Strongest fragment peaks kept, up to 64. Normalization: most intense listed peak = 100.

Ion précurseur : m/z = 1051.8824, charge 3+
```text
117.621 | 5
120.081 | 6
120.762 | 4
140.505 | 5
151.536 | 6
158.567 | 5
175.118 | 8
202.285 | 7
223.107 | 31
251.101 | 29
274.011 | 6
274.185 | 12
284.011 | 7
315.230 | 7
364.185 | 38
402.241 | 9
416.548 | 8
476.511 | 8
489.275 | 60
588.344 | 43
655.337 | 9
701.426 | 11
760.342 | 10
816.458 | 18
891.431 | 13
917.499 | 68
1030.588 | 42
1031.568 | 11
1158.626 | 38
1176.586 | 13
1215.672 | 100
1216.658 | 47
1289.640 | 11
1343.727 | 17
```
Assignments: y1 (175.12); y2 (274.19); y3 (402.24); y4 (489.28); y5 (588.34); y6 (701.43); y7 (816.46); y8 (917.50); y9 (1030.59); y12 (1215.67); y13 (1343.73); b2 (251.10); b3 (364.19); b8 (891.43); b10 (1176.59); b7-18 (760.34); a2 (223.11); imm. F (120.08)
Leading candidate: SYLVGEELWVLMEFLQGGALTDIVSQVR selected as M+1
How sure: fairly confident
Next best: none
Matched intensity: 74%; Cleavages seen: 15 of 27; Precursor neutral mass: 3152.625 Da (M+1 peak)

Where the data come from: Derived from Homo sapiens. The digest was prepared with trypsin. Fragmentation was done with HCD.